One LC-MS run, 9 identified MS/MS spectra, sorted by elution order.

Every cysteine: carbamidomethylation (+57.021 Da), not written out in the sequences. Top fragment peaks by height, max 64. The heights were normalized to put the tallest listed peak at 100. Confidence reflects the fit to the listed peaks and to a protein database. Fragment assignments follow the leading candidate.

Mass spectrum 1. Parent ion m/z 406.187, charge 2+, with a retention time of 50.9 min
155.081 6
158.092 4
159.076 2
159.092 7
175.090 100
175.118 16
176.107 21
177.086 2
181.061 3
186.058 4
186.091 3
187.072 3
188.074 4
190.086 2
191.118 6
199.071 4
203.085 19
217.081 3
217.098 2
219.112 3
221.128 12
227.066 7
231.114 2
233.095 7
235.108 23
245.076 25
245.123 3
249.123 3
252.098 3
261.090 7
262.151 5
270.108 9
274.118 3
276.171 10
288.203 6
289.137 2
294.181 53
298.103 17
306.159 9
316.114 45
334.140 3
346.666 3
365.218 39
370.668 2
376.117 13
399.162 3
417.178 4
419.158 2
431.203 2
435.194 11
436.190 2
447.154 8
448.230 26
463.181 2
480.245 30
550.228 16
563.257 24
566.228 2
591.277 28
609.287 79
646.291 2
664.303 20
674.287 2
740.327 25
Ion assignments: 159.076 int DA-CO, 175.090 a2+, 187.072 int DA, 191.118 int AF-CO, 203.085 b2+, 217.081 int ED-CO, 219.112 int AF, 227.066 int ED-H2O, 233.095 int ME-CO, 245.076 int ED, 261.090 int ME, 276.171 y2-H2O+, 294.181 y2+, 298.103 int EDA-H2O, 316.114 int EDA, 334.140 int DAF, 365.218 y3+, 370.668 y6++, 376.117 int MED, 419.158 a4+, 447.154 b4+, 463.181 int EDAF, 480.245 y4+, 591.277 y5-H2O+, 609.287 y5+, 740.327 y6+
Proposed peptides: {"AMEDAFK": "very high"}
Calculated mass: 810.3582 Da
Protein's organism: Ruegeria pomeroyi
Observed mass: 810.359 Da

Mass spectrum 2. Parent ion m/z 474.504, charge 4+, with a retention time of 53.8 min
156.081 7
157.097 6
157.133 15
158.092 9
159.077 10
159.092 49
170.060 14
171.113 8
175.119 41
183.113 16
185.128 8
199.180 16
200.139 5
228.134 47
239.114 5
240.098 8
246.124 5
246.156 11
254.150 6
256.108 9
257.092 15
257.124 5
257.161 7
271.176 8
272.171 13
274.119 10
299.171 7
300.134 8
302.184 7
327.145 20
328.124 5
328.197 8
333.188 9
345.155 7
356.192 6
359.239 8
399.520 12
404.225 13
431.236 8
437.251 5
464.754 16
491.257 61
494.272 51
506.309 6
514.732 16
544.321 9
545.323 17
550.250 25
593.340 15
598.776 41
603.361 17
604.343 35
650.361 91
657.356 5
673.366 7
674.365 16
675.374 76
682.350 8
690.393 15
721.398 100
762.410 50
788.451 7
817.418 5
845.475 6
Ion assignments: 157.133 a2+, 158.092 y1-NH3+, 175.119 y1+, 185.128 b2+, 302.184 b6++, 506.309 b5+, 603.361 b6+
Proposed peptides: {"ALAIHPHHEEVTSALNR": "high"}
Calculated mass: 1893.9809 Da
Protein's organism: Ruegeria pomeroyi
Observed mass: 1893.987 Da
Likely interfering peptide: AGVAGVGYVR, charge 2, m/z 474.77; its peaks: 228.134 b3+, 299.171 b4+, 356.192 b5+, 437.251 y3+, 494.272 y4+, 593.340 y5+, 650.361 y6+, 721.398 y7+

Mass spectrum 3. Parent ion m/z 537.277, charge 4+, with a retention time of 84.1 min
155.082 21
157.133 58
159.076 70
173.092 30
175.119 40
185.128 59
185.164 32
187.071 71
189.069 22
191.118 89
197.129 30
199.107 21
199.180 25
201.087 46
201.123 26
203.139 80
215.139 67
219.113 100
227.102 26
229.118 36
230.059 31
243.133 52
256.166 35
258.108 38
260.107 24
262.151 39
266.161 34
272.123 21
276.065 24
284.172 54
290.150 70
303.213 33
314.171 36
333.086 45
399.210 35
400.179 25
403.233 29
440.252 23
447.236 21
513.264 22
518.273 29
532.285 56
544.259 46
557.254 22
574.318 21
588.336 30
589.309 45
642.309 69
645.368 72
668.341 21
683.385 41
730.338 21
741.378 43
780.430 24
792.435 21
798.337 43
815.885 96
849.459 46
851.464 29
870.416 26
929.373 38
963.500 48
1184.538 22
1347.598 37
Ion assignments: 191.118 a2+, 219.113 b2+, 256.166 int AAL, 266.161 y2-H2O+, 284.172 y2+, 290.150 b3+, 403.233 b4+, 447.236 y3+, 518.273 y4+, 544.259 y14+++, 589.309 y5+, 815.885 y14++
Proposed peptides: {"FAALIPENERGDMIAAYHK": "high"}
Calculated mass: 2145.0677 Da
Protein's organism: Ruegeria pomeroyi
Observed mass: 2145.079 Da
Likely interfering peptide: CDGMALNGFLNDRK, charge 3, m/z 537.58; its peaks: 276.065 b2+, 303.213 y2+, 333.086 b3+, 532.285 y4+, 645.368 y5+, 792.435 y6+, 849.459 y7+, 963.500 y8+

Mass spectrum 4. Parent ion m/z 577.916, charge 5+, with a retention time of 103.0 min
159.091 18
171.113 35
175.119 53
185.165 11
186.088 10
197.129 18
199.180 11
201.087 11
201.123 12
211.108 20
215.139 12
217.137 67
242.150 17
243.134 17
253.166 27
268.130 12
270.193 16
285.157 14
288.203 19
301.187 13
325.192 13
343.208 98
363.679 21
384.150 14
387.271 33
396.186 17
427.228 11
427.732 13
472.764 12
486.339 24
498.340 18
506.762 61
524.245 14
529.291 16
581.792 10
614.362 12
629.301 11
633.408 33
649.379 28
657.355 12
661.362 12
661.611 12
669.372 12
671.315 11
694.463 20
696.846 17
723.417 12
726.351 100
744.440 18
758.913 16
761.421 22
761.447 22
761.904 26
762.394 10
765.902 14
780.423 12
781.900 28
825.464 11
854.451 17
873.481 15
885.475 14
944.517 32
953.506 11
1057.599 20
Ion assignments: 159.091 imm. W, 175.119 y1+, 217.137 a2+, 343.208 y3+, 363.679 y7++, 384.150 int PGND, 427.732 y8++, 629.301 y6+, 726.351 y7+, 825.464 y15++, 854.451 y8+, 873.481 y16-NH3++, 953.506 y9+
Proposed peptides: {"MIHKNWAELIKPTQLEVKPGNDPAR": "high"}
Calculated mass: 2884.5382 Da
Protein's organism: Ruegeria pomeroyi
Observed mass: 2884.544 Da

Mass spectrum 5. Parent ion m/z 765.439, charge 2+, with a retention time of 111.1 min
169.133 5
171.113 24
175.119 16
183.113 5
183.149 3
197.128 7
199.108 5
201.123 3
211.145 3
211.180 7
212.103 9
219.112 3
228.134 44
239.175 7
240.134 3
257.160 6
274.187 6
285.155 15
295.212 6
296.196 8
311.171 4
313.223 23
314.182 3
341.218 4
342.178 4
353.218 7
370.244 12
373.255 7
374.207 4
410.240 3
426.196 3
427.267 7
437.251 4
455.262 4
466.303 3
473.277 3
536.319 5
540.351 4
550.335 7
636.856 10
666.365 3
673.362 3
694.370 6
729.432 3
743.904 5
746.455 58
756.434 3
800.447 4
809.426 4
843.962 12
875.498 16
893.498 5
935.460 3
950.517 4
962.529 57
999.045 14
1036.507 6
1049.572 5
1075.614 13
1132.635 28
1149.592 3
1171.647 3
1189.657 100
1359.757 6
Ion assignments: 171.113 b2+, 175.119 y1+, 183.113 int LS-H2O, 183.149 int PL-CO, 201.123 int LS, 211.145 int PL, 228.134 b3+, 257.160 y2-NH3+, 274.187 y2+, 285.155 int GIGG, 313.223 a4+, 341.218 b4+, 373.255 y3+, 374.207 int PLY, 427.267 a6+, 437.251 b6-H2O+, 455.262 b6+, 473.277 int PLYV, 536.319 y4+, 550.335 b7-H2O+, 729.432 y6-NH3+, 746.455 y6+, 756.434 prec-H2O++, 875.498 y7+, 962.529 y8+, 1075.614 y9+, 1132.635 y10+, 1171.647 y11-H2O+, 1189.657 y11+, 1359.757 y13+
Proposed peptides: {"GLGIGGLSEPLYVVR": "very high"}
Calculated mass: 1528.8613 Da
Protein's organism: Ruegeria pomeroyi
Observed mass: 1528.863 Da
Likely interfering peptide: AFYLTFDNVEVGR, charge 2, m/z 765.88; its peaks: 219.112 b2+, 673.362 y6+, 935.460 y8+, 1036.507 y9+, 1149.592 y10+

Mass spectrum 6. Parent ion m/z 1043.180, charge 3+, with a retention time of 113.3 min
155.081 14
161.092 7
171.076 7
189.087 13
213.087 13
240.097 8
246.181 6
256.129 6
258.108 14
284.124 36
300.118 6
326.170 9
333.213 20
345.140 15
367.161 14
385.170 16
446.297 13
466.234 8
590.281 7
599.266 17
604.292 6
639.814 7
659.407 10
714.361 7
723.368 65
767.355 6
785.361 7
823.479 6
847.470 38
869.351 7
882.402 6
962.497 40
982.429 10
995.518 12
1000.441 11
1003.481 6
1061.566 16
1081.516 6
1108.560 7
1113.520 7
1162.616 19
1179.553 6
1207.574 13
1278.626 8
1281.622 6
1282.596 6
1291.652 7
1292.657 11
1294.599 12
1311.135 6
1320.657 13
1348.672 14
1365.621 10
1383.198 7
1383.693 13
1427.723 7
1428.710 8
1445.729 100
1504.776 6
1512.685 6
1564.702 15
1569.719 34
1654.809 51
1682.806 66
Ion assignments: 155.081 int PG, 161.092 a2+, 171.076 b2-H2O+, 189.087 b2+, 213.087 int PD, 246.181 y2+, 258.108 b3-H2O+, 284.124 int PGE, 300.118 int SPD, 326.170 int PDI, 333.213 y3+, 345.140 b4-H2O+, 385.170 int PGET, 446.297 y4+, 590.281 int PDIYT, 599.266 int PGETVD, 659.407 y6+, 714.361 y14-H2O++, 723.368 y14++, 785.361 b15++, 847.470 y8+, 962.497 y9+, 1061.566 y10+, 1162.616 y11+, 1291.652 y12+, 1294.599 b12+, 1348.672 y13+, 1365.621 b13+, 1383.198 y26++, 1383.693 y26++ iso1, 1427.723 y14-H2O+, 1428.710 y14-NH3+, 1445.729 y14+, 1512.685 b14+, 1569.719 b15+, 1654.809 a16+, 1682.806 b16+
Proposed peptides: {"STSSPDIYTRGEAFGIPGETVDGMNVLSVK": "very high"}
Calculated mass: 3126.5179 Da
Protein's organism: Ruegeria pomeroyi
Observed mass: 3126.518 Da

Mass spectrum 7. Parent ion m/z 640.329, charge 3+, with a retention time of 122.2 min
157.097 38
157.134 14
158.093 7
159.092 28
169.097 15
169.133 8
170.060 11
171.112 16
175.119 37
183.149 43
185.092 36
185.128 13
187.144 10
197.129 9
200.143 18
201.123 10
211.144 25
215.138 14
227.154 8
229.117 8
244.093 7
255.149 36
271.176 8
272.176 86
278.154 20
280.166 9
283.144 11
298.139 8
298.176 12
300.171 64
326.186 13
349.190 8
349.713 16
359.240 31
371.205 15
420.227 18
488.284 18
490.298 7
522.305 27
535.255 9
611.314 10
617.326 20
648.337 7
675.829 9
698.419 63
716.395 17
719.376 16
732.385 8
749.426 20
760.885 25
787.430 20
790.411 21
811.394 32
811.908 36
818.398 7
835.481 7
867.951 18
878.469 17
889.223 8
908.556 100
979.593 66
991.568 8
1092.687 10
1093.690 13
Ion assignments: 157.097 a2+, 185.092 b2+, 271.176 int KAA, 278.154 y2+, 280.166 b3-H2O+, 298.176 b3+, 349.190 y3+, 420.227 y4+, 535.255 y5+, 611.314 y12++, 648.337 y6+, 675.829 y13++, 719.376 y7+, 760.885 y15++, 790.411 y8+, 867.951 y17++
Proposed peptides: {"SPLTGLEDSTKAAIDAAMK": "very high"}
Calculated mass: 1917.9717 Da
Protein's organism: Ruegeria pomeroyi
Observed mass: 1917.965 Da
Likely interfering peptide: WLAPLPIEALR, charge 2, m/z 639.88; its peaks: 175.119 y1+, 300.171 b2+, 359.240 y3+, 371.205 b3+, 488.284 y4+, 698.419 y6+, 908.556 y8+, 979.593 y9+, 991.568 b9+

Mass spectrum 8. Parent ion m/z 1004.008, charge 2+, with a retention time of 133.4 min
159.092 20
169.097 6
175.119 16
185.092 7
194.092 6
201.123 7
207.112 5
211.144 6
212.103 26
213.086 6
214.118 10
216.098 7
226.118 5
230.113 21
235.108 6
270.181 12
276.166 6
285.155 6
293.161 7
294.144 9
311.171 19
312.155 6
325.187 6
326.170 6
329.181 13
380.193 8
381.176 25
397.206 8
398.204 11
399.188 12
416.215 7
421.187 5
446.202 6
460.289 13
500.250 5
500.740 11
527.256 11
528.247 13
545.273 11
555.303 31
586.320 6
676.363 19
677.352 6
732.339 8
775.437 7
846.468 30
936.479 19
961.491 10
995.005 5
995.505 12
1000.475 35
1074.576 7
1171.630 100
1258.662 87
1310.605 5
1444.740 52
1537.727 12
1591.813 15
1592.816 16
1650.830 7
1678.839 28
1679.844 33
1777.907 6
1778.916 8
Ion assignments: 159.092 imm. W, 175.119 y1+, 185.092 int SP, 201.123 int TV, 207.112 int SF-CO, 211.144 int PL, 212.103 b2-H2O+, 213.086 b2-NH3+, 230.113 b2+, 235.108 int SF, 311.171 b3-H2O+, 312.155 b3-NH3+, 326.170 int PLD, 329.181 b3+, 397.206 int PLDA, 398.204 b4-H2O+, 399.188 b4-NH3+, 416.215 b4+, 421.187 int SFW, 460.289 y4+, 545.273 b5-H2O+, 586.320 y11++, 676.363 y6+, 732.339 b6-NH3+, 775.437 y7+, 846.468 y8+, 961.491 y9+, 995.005 prec-H2O++, 995.505 prec-NH3++, 1074.576 y10+, 1171.630 y11+, 1258.662 y12+, 1444.740 y13+, 1591.813 y14+, 1592.816 y14+ iso1, 1678.839 y15+, 1679.844 y15+ iso1, 1777.907 y16+, 1778.916 y16+ iso1
Proposed peptides: {"QTVSFWSPLDAVSEATLR": "very high"}
Calculated mass: 2006.0109 Da
Protein's organism: Ruegeria pomeroyi
Observed mass: 2006.001 Da

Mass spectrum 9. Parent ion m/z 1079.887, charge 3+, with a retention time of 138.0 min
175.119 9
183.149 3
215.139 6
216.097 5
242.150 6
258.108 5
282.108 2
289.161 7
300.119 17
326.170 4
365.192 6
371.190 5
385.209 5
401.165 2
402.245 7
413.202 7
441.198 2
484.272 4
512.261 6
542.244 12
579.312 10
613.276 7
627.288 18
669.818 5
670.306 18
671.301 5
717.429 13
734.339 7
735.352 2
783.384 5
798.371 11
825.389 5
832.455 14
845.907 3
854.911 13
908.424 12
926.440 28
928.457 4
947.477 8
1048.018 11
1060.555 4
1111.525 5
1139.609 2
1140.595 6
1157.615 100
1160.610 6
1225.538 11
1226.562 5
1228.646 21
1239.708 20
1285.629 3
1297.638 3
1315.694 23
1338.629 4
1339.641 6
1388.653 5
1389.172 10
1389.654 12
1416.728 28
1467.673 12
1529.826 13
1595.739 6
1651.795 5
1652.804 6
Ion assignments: 175.119 y1+, 215.139 int LT, 242.150 int QL, 258.108 int EQ, 282.108 int PSD-H2O, 289.161 y2+, 300.119 int PSD, 326.170 int PLD, 365.192 b4+, 371.190 int LEQ, 401.165 int TPSD, 402.245 y3+, 413.202 b8++, 441.198 int PLDD, 484.272 int LEQL, 512.261 b5+, 542.244 int PSDLE, 579.312 y10++, 613.276 b12++, 627.288 b6+, 669.818 b13++, 670.306 int PSDLEQ, 717.429 y6+, 734.339 b14++, 798.371 b15++, 825.389 b8+, 832.455 y7+, 845.907 b16-H2O++, 854.911 b16++, 908.424 b9-H2O+, 926.440 b9+, 947.477 y8+, 1060.555 y9+, 1139.609 y10-H2O+, 1140.595 y10-NH3+, 1157.615 y10+, 1225.538 b12+, 1228.646 y11+, 1315.694 y12+, 1338.629 b13+, 1339.641 b13+ iso1, 1416.728 y13+, 1467.673 b14+, 1529.826 y14+, 1595.739 b15+
Proposed peptides: {"AGVHFDPTTPSDLEQLLTSAPLDDTTLLNR": "high"}
Calculated mass: 3236.6201 Da
Protein's organism: Ruegeria pomeroyi
Observed mass: 3236.639 Da

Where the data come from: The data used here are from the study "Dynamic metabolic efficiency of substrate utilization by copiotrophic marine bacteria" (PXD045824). Organisms in this study: Alteromonas macleodii and Ruegeria pomeroyi DSS-3. Recorded for this sample: strain: DSS-3; material: cells; medium: glucose + acetate. For digestion, trypsin was used. Run on Orbitrap Fusion.